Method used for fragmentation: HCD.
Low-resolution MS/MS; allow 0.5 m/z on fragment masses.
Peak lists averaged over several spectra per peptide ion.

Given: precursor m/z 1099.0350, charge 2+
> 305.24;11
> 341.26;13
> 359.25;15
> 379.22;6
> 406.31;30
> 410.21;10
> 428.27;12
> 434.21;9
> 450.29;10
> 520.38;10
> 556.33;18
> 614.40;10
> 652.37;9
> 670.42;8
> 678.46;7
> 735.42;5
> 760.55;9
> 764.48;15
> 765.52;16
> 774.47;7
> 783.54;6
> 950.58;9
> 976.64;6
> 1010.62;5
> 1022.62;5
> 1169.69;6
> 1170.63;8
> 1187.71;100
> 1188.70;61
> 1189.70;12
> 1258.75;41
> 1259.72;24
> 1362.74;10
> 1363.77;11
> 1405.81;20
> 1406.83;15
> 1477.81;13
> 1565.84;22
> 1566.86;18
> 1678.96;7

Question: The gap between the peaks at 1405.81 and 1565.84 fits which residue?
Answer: gap=160.03; residue=cysteine (C) with carbamidomethylation; residue mass=160.03

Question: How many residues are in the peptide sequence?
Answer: Residue count: 20.

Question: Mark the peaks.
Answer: y3 +ASK (305.24), y4 +T (406.31), y7 +QII (760.55), y9 +SE (976.64), y11 +PN (1187.71), y12 +A (1258.75), y13 +F (1405.81), y14 +C(cam) (1565.84), y14++ (783.54), b4 (359.25), b9 (1010.62), y11-H2O (1169.69), y11-NH3 (1170.63), b4-H2O (341.26), b6-H2O (614.40), a7 (764.48), y11 isotope (1188.70), y12 isotope (1259.72), y13 isotope (1406.83), y14 isotope (1566.86)

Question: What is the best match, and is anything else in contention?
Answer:
* SAVTC(cam)LC(cam)FAPNSEQIITASK	99%